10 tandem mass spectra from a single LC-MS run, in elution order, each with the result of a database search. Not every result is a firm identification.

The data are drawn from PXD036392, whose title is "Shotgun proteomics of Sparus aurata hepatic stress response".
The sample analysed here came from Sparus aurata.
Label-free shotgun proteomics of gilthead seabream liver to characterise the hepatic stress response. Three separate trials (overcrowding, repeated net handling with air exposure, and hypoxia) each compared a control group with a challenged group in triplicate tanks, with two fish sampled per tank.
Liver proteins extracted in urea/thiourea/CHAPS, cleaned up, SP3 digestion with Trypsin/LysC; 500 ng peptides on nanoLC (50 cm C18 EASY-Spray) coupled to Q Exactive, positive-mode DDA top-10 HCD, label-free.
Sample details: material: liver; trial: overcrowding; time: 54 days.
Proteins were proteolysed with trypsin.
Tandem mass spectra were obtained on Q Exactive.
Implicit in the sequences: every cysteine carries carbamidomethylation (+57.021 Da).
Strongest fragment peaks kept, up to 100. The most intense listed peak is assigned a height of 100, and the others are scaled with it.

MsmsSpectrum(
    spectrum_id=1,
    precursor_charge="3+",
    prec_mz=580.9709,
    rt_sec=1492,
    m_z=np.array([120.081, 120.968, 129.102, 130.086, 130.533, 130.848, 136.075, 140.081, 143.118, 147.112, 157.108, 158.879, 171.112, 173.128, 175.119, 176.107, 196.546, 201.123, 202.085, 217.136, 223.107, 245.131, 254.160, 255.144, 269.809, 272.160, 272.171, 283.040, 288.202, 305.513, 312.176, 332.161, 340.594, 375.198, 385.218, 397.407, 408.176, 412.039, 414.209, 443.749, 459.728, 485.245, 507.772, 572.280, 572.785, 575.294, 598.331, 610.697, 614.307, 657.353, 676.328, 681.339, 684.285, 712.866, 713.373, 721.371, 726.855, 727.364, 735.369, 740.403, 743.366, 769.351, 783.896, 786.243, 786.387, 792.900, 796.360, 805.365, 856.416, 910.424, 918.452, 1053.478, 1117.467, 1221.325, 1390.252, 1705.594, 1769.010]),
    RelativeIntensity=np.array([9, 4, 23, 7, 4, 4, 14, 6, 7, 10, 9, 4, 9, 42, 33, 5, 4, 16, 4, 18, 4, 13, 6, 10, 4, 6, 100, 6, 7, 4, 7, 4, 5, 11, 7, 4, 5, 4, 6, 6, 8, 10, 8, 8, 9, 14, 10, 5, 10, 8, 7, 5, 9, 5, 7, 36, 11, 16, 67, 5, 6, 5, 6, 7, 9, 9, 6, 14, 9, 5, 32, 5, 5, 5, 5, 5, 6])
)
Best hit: RQEALEEQSRLEPR [firm]
Calculated monoisotopic mass: 1739.8915 Da; Bonds covered: 9 of 13
Peak annotations:
175.119,y1 +R
272.171,y2 +P
507.772,y8^2
792.900,y13^2
414.209,b3 +RQE
485.245,b4 +A
598.331,b5 +L
856.416,b7 +EE
614.307,b10^2 +QSR
735.369,b12^2 +LE
783.896,b13^2 +P
157.108,y1-H2O
254.160,y2-H2O
255.144,y2-NH3
740.403,y6-NH3
726.855,b12-NH3^2
575.294,prec-NH3^3

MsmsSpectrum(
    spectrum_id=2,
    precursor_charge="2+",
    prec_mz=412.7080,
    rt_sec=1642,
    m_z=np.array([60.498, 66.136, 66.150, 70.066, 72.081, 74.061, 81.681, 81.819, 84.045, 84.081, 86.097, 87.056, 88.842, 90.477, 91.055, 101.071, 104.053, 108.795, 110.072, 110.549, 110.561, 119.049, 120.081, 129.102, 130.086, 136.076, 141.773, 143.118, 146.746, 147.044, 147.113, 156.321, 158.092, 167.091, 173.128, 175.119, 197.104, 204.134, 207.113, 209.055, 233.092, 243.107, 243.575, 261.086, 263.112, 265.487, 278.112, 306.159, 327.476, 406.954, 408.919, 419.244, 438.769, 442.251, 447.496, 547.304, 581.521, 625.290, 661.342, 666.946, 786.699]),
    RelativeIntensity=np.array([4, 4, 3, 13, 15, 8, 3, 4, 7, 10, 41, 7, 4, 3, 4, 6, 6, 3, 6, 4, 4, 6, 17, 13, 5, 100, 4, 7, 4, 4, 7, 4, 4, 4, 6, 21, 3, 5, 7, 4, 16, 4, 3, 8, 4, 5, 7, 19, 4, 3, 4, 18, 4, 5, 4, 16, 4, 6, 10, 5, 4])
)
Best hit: no reliable match

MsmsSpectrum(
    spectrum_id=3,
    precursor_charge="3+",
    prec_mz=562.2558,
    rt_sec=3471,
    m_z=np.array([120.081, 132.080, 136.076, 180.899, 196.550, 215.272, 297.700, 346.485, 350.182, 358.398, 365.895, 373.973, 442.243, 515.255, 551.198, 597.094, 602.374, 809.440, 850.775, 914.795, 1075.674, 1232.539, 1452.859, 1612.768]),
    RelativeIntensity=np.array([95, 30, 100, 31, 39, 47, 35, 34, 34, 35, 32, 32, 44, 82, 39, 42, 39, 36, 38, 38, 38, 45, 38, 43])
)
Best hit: not identified

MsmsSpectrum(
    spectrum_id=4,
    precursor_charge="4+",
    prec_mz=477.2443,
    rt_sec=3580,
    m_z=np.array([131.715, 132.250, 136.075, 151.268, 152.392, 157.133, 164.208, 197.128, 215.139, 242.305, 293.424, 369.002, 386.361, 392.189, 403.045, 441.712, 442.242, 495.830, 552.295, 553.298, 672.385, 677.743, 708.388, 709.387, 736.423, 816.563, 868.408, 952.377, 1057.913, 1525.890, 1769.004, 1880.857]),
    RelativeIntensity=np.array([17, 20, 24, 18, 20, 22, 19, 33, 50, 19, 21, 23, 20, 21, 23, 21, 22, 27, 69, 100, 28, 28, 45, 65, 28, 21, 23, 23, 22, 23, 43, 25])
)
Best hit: TLNCPELFAEWKGNVK [tentative]
Peak annotations:
709.387,y12^2
215.139,b2 +TL
197.128,b2-H2O

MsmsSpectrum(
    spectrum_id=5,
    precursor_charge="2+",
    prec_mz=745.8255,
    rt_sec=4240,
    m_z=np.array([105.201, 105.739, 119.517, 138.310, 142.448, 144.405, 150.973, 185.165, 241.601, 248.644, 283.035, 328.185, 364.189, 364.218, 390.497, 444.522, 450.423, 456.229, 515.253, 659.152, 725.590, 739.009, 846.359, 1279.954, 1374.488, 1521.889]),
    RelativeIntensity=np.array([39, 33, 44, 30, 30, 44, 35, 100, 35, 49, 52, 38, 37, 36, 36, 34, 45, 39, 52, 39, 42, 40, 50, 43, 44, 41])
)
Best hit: no peptide assigned

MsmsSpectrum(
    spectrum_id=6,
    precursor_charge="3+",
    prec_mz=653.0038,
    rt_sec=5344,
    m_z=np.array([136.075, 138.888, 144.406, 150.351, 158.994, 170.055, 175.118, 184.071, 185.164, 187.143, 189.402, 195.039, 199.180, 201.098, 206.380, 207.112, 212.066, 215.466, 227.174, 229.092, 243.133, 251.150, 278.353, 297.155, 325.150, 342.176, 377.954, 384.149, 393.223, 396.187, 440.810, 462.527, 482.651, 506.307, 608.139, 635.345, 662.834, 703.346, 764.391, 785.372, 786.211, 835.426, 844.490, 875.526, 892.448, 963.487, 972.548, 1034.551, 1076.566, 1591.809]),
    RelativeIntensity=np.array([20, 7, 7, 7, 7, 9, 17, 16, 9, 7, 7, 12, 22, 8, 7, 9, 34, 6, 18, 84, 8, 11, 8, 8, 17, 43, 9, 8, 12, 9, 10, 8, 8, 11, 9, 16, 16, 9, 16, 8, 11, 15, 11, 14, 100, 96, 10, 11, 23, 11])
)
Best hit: no confident match

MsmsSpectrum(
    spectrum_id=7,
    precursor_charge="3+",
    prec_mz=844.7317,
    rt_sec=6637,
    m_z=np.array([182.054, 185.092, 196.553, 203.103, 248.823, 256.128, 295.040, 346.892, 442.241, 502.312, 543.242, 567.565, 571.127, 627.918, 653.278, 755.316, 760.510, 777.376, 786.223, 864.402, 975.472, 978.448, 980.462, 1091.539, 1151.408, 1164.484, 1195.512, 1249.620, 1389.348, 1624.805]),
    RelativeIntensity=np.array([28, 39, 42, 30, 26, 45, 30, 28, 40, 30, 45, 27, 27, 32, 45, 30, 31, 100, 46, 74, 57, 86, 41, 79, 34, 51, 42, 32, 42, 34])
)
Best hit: TTATYDPSTQEFVINSPDFEAAK [good]
Calculated monoisotopic mass: 2531.1704 Da; Bonds covered: 6 of 22
Peak annotations:
777.376,y7
978.448,y9 +NS
1091.539,y10 +I
203.103,b2 +TT
653.278,b6
1195.512,b11
185.092,b2-H2O
256.128,b3-H2O
543.242,int. PSTQE

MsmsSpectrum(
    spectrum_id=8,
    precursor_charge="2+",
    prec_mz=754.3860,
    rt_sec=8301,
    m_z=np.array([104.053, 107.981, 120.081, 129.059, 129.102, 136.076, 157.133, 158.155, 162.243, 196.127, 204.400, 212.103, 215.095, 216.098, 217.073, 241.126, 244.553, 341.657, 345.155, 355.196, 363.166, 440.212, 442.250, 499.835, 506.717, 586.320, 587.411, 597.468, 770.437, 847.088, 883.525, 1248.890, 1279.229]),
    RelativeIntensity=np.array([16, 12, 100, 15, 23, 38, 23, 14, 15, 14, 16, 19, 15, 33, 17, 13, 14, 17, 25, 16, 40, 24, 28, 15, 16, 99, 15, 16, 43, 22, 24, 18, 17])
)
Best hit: NTFMMIALPNLDK [good]
Calculated monoisotopic mass: 1506.7575 Da; Bonds covered: 5 of 12
Peak annotations:
586.320,y5
770.437,y7 +AL
883.525,y8 +I
216.098,b2 +NT
363.166,b3 +F
129.102,y1-H2O
345.155,b3-H2O
212.103,int. PN
440.212,int. PNLD
104.053,immonium M
120.081,immonium F

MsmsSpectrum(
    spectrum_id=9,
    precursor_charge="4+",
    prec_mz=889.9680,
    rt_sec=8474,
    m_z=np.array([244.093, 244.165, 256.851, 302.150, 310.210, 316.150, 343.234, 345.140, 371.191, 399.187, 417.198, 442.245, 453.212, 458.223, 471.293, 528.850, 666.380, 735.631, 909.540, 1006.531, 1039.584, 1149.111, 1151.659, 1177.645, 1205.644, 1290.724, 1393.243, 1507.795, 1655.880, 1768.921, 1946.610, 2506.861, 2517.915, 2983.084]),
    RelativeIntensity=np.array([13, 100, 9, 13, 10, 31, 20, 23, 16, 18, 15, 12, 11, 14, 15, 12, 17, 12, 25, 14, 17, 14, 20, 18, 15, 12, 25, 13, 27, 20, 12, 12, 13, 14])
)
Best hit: SDLTQDISTSVLWVNNKPHMITLDYTIQVPK [good]
Calculated monoisotopic mass: 3555.8283 Da; Bonds covered: 11 of 30
Peak annotations:
244.165,y2 +PK
343.234,y3 +V
471.293,y4 +Q
1177.645,y10
1290.724,y11 +I
1655.880,y14 +PHM
1006.531,y17^2 +NNK
1149.111,y19^2 +WV
1205.644,y20^2 +L
316.150,b3 +SDL
417.198,b4 +T
399.187,b4-H2O
244.093,int. QD
345.140,int. TQD
458.223,int. DLTQ

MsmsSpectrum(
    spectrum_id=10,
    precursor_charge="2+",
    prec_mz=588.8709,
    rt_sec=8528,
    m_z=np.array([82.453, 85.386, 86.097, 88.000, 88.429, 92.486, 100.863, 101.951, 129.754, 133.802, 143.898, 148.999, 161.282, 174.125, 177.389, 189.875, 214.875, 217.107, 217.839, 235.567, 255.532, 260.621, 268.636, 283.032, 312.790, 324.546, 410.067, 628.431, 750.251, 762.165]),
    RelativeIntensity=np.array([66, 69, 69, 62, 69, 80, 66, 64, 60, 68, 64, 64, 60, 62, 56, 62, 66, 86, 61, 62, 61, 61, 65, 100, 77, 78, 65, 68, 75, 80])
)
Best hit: unassigned